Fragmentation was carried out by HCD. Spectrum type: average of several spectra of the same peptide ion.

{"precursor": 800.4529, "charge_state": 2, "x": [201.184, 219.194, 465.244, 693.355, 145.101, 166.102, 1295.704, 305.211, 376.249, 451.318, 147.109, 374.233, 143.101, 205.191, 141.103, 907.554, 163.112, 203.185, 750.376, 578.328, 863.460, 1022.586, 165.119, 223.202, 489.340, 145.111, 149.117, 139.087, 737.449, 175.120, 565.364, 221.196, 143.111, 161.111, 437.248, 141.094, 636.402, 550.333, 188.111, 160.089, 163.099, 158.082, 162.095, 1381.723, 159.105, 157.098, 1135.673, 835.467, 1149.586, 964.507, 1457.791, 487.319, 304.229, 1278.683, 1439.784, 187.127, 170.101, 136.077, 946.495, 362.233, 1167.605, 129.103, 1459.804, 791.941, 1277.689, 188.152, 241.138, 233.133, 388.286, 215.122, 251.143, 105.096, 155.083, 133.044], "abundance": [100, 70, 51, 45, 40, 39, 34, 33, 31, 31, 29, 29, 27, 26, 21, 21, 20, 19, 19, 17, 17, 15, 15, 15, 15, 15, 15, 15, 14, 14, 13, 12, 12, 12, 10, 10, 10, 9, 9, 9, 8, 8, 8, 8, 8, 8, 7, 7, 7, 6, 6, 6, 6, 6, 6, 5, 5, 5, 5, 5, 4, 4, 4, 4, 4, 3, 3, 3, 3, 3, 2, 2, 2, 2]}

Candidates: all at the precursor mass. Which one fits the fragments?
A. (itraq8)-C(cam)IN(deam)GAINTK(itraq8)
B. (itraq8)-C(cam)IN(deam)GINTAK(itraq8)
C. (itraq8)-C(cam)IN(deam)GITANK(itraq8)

Result: C, (itraq8)-C(cam)IN(deam)GITANK(itraq8).

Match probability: 99%
Marked peaks: 465.244 is b1, 693.355 is b3, 305.211 is intact tag, 451.318 is y1, 907.554 is y6, 750.376 is b4, 578.328 is b2, 863.460 is b5, 1022.586 is y7, 737.449 is y4, 565.364 is y2, 437.248 is a1, 636.402 is y3, 550.333 is a2, 1135.673 is y8, 835.467 is a5, 1149.586 is b8, 964.507 is b6, 946.495 is b6-H2O, 791.941 is precursor-NH3²⁺, 133.044 is immonium C(cam)